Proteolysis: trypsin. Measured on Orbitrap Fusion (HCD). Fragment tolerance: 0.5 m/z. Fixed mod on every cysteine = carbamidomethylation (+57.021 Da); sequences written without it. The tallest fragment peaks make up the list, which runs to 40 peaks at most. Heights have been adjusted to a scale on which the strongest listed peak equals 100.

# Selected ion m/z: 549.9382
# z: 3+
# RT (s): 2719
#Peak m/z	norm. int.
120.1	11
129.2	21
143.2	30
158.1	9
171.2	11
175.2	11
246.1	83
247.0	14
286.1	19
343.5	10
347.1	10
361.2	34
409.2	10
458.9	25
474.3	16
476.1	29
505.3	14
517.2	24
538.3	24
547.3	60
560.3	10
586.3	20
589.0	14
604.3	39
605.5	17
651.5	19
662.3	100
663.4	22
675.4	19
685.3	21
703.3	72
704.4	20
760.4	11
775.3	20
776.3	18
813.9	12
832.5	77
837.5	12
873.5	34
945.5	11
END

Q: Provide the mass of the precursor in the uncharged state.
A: Using (m/z − 1.00728) × 3, the mass is 1646.793 Da.

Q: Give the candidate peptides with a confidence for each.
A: KTCDVVIGLDADDAR (0.99)

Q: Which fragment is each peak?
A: 662.3 [y(6)]; 246.1 [y(2)]; 832.5 [y(8)]; 703.3 [b(6)]; 547.3 [y(5)]; 604.3 [b(5)]; 361.2 [y(3)]; 873.5 [b(8)]; 476.1 [y(4)]; 663.4 [y(6) isotope]; 685.3 [b(6)-H2O]; 704.4 [b(6) isotope]; 775.3 [y(7)]; 675.4 [a(6)]; 505.3 [b(4)]; 945.5 [y(9)]; 175.2 [y(1)]; 760.4 [y(14) 2+]; 158.1 [y(1)-NH3]

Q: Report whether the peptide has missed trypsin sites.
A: 1, namely after K1.

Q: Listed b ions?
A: b4, b5, b6 and b8.

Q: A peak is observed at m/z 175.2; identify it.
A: At m/z 175.2: y(1), corresponding to the last residue (R), charge 1+.